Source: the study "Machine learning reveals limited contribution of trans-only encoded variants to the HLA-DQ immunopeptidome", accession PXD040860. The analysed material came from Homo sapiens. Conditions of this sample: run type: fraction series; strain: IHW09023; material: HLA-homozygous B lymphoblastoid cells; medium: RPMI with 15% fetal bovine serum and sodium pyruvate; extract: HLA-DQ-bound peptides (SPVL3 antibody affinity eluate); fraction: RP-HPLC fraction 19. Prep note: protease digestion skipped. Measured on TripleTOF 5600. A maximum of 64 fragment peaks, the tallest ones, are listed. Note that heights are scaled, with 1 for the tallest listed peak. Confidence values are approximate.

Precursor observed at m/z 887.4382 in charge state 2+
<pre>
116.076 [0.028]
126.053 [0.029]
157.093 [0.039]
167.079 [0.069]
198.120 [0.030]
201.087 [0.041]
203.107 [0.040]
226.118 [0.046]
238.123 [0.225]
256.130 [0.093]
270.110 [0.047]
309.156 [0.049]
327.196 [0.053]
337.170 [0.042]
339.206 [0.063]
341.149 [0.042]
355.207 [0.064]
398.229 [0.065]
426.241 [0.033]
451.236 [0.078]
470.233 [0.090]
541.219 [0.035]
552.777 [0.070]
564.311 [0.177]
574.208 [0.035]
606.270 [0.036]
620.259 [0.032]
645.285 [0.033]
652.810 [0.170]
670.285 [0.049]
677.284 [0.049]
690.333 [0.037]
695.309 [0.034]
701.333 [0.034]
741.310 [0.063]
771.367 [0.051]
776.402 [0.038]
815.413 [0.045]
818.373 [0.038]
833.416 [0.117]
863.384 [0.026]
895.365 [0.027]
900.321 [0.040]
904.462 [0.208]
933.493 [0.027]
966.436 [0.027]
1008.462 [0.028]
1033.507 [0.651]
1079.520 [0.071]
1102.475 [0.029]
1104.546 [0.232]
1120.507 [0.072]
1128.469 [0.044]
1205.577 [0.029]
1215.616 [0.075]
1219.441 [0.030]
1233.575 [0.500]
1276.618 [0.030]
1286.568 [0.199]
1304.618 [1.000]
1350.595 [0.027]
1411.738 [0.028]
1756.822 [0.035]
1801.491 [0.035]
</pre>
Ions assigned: b13 = 1304.618, b10 = 1033.507, b12 = 1233.575, b11 = 1104.546, internal-APS-H2O = 238.123, b9 = 904.462, b5 = 564.311, b8 = 833.416, internal-APS = 256.130, internal-PQPQ = 451.236, y4-H2O = 355.207, b3 = 339.206, internal-PDG = 270.110, internal-PQ = 226.118, b8-H2O = 815.413, internal-QPD = 341.149, internal-AE = 201.087, b7 = 776.402, a13 = 1276.618, a12 = 1205.577
Rank 1: IPQPQPDGAEAEAPSAVP
Confidence: 98%
Modified residues: none; Precursor error: +2.1 ppm; Share of listed intensity explained: 63%; Backbone bonds with an ion: 9 of 17; From protein: Alpha-2-HS-glycoprotein (AHSG, P12763); Organism: Bos taurus; Order taken from the database: I1-Q3, P4-Q5, P6-D7, P14-P18